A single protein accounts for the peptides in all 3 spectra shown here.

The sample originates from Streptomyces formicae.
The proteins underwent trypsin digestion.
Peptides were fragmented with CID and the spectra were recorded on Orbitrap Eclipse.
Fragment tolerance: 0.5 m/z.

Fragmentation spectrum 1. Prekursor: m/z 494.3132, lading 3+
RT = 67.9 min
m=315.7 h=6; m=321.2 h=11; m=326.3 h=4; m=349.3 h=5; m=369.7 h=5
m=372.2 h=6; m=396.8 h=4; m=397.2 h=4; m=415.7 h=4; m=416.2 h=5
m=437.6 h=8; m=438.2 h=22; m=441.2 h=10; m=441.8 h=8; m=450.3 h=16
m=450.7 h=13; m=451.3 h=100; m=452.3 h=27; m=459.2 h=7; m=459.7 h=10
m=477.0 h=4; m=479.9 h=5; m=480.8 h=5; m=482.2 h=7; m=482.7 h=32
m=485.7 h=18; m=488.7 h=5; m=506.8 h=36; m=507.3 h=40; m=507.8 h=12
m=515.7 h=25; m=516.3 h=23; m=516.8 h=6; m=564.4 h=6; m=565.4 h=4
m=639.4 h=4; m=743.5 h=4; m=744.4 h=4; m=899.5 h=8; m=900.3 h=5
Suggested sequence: (tmtpro)-EVPISSIK(tmtpro), secure, 99%
Ions assigned:
y3++	326.3
y4++	369.7
b4++	372.2
b6-H2O++	450.3
y1	451.3
y1 13C	452.3
b6++	459.7
b7-H2O++	506.8
y2	564.4
b4	743.5
b6-H2O	899.5
b6-H2O 13C	900.3

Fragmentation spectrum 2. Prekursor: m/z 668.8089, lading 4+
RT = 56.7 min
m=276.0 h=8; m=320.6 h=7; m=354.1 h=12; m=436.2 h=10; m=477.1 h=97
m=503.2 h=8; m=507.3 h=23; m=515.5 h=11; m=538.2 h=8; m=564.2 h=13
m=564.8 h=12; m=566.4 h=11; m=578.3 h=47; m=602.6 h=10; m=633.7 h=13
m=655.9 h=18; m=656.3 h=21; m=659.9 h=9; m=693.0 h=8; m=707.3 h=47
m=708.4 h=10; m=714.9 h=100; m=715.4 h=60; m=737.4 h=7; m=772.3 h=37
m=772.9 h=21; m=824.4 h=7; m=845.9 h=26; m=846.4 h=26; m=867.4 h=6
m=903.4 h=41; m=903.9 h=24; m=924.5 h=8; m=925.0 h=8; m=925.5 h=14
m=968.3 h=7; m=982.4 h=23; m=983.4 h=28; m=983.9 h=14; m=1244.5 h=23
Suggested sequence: (tmtpro)-MAAEC(cam)DFDPAEHGLSPHEAQR, secure, 99%
Ions assigned:
y5++	320.6
b1	436.2
y13+++	477.1
y4	503.2
b2	507.3
y14+++	515.5
y15+++	564.2
y10++	566.4
b3	578.3
y16+++	602.6
y17+++	656.3
b4	707.3
b4 13C	708.4
y13++	714.9
y6	737.4
y14++	772.3
y7	824.4
y15++	846.4
b5	867.4
y16++	903.4
b14++	925.0
b15++	968.3
b6	982.4
y17++	983.4
b8	1244.5

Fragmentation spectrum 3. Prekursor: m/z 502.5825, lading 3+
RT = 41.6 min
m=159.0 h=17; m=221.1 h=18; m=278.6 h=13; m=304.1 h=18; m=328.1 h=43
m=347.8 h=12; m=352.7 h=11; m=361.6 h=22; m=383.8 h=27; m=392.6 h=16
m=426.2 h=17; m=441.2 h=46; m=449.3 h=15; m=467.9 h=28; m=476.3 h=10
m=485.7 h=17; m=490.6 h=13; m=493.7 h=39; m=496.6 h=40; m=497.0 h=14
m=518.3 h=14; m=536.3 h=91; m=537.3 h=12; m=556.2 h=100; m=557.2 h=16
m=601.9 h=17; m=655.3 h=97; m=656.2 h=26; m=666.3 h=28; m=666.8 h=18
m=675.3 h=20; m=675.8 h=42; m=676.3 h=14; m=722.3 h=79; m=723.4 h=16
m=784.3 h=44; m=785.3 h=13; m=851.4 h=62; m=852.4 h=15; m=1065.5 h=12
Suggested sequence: (tmtpro)-GSSWEVDHER, secure, 99%
Ions assigned:
Imm-W	159.0
y3++	221.1
y4++	278.6
y2	304.1
y5++	328.1
y6-H2O++	383.8
y6++	392.6
b5++	426.2
y3	441.2
b2	449.3
y7++	485.7
parent-H2O+++	496.6
b3-H2O	518.3
b3	536.3
b3 13C	537.3
y4	556.2
y4 13C	557.2
b8++	601.9
y5	655.3
y5 13C	656.2
b9++	666.3
b4	722.3
b4 13C	723.4
y6	784.3
y6 13C	785.3
b5	851.4
b5 13C	852.4
b7	1065.5

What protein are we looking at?
Polyketide beta-ketoacyl synthase (KY5_6669c, A0A291QJI6).

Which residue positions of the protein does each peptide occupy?
MAAECDFDPAEHGLSPHEAQR (49-69), GSSWEVDHER (125-134), EVPISSIK (334-341).

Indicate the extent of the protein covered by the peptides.
39 of 420 amino acid residues (9%).